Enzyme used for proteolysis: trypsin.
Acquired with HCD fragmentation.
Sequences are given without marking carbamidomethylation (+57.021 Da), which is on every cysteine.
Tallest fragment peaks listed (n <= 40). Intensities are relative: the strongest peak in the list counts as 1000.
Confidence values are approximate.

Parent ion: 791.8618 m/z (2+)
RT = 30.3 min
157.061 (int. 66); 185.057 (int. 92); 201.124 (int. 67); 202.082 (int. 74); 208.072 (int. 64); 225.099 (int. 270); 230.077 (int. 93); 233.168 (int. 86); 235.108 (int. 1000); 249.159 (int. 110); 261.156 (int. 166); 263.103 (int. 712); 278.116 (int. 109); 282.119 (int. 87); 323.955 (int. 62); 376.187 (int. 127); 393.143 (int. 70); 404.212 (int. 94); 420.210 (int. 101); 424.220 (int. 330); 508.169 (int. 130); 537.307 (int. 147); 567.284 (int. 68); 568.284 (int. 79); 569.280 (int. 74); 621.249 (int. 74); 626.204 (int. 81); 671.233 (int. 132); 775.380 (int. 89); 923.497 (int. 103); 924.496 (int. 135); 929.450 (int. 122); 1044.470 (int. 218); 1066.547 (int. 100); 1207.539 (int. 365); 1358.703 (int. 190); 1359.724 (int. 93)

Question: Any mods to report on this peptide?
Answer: No.

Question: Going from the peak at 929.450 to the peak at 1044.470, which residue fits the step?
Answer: The gap amounts to 115.020; the matching residue is aspartate (D) at residue mass 115.027.

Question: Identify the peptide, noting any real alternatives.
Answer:
1. DFIYDDNYIYNK	99%

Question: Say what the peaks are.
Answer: 202.082: int DN-CO; 230.077: int DN; 235.108: a2; 261.156: y2; 263.103: b2; 278.116: int NY; 376.187: b3; 393.143: int DNY; 424.220: y3; 508.169: int YDDN; 537.307: y4; 929.450: y7; 1044.470: y8; 1207.539: y9

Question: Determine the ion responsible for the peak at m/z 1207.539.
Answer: The signal at m/z 1207.539 corresponds to y9, namely the last 9 residues (YDDNYIYNK), charge 1+.

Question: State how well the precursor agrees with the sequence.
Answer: Referenced to the computed m/z of 791.8566, the error is +6.5 ppm.